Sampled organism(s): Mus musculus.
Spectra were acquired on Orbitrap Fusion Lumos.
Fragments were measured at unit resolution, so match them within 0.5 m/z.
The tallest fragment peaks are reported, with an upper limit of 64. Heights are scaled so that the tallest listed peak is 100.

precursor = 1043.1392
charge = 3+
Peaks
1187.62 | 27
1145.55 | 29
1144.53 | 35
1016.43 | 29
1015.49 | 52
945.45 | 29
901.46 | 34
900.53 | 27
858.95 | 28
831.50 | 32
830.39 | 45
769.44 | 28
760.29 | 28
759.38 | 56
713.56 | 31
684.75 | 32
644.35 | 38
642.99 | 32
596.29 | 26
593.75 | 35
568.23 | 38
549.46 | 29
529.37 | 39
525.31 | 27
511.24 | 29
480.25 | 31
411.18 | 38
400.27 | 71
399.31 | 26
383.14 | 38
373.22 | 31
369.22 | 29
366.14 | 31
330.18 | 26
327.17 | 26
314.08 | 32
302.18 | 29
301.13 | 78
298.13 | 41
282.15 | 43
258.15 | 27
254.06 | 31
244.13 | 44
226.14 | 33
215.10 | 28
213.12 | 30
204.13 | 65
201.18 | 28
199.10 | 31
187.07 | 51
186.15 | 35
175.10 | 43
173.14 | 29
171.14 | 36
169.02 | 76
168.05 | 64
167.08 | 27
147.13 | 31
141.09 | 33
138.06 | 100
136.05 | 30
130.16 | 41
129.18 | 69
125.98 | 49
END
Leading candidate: ASLKEDST(+79.97)QEDVTSMPALENAATEEVGPK, 40% or ASLKEDS(+79.97)TQEDVTSMPALENAATEEVGPK, 35% or AS(+79.97)LKEDSTQEDVTSMPALENAATEEVGPK, 20%
Too few site-determining ions to place the modification firmly.
Source protein: Trafficking protein particle complex subunit 12 (Trappc12, Q8K2L8); Taxon: Mus musculus; Neutral mass: 3126.396 Da
Peak identities, assuming the first:
| m/z | ion |
|---|---|
| 141.09 | b2-H2O |
| 147.13 | y1 |
| 226.14 | y2-H2O |
| 244.13 | y2 |
| 301.13 | y3 |
| 366.14 | b7²⁺ |
| 400.27 | y4 or b4 |
| 511.24 | b5-H2O or y5-H2O |
| 529.37 | y5 or b5 |
| 593.75 | b11-H3PO4²⁺ |
| 642.99 | b11²⁺ |
| 644.35 | b6 |
| 713.56 | y14²⁺ |
| 759.38 | y7 |
| 760.29 | y7 isotope |
| 830.39 | y8 |
| 900.53 | b16²⁺ |
| 901.46 | y9 |
| 1015.49 | y10 |
| 1016.43 | y10 isotope |
| 1144.53 | y11 |
| 1145.55 | y11 isotope |